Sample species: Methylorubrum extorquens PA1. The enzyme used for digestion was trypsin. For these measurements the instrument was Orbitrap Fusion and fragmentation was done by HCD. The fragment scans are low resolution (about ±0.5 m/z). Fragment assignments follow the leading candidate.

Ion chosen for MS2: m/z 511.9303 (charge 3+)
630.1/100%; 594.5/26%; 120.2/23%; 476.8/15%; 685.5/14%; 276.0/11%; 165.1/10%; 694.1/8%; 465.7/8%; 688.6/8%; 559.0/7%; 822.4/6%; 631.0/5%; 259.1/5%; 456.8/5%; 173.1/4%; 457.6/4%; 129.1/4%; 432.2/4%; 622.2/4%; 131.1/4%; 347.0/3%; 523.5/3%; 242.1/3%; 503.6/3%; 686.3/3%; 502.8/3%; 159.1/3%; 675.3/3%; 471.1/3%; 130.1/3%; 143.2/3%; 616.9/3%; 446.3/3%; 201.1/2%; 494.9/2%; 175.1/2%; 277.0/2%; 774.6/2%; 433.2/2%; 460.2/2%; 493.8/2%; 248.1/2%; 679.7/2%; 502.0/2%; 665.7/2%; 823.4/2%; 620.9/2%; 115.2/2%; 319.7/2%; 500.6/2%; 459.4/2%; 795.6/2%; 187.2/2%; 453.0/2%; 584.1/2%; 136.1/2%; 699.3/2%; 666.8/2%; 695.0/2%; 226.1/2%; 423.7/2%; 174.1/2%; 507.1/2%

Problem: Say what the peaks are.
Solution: 630.1 y13^2 | 594.5 y12^2 | 120.2 imm(F) | 276.0 b2 | 694.1 y14^2 | 465.7 y9^2 | 559.0 y11^2 | 259.1 b2-NH3 | 432.2 y4 | 347.0 b3 | 523.5 y10^2 | 675.3 y7 | 471.1 b5-H2O | 175.1 y1 | 248.1 a2

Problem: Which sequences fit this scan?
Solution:
  FQAAADRVGGELGSR (0.99)